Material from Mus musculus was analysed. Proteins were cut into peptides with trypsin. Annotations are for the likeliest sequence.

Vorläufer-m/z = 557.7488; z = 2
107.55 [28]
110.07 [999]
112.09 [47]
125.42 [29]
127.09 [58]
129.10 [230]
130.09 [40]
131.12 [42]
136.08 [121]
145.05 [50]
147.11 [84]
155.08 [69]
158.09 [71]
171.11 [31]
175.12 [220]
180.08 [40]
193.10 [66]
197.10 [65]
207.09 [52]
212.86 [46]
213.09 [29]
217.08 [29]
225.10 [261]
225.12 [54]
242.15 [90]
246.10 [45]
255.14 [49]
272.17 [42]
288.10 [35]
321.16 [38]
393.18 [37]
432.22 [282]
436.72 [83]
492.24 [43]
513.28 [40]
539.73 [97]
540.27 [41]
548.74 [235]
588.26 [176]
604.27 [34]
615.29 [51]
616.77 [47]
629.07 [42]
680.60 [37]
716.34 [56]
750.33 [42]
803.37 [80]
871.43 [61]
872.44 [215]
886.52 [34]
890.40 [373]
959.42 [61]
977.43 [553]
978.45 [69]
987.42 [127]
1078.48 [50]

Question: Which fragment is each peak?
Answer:
| m/z | ion |
|---|---|
| 175.12 | y_1 |
| 615.29 | y_5 |
| 803.37 | y_7 |
| 890.40 | y_8 |
| 977.43 | y_9 |
| 225.10 | b_2 |
| 158.09 | y_1-NH3 |
| 321.16 | y_2-NH3 |
| 393.18 | y_7-H2O^2 |
| 959.42 | y_9-H2O |
| 207.09 | b_2-H2O |
| 197.10 | a_2 |
| 548.74 | precursor-H2O^2 |
| 110.07 | imm(H) |
| 112.09 | imm(R-NH3) |
| 136.08 | imm(Y) |

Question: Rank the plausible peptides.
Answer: HSSSTGGYYR
Confidence: 0.99

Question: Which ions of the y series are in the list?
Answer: y1, y5, y7, y8 and y9.

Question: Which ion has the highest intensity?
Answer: Assignment for m/z 110.07: imm(H), i.e. the immonium ion of histidine.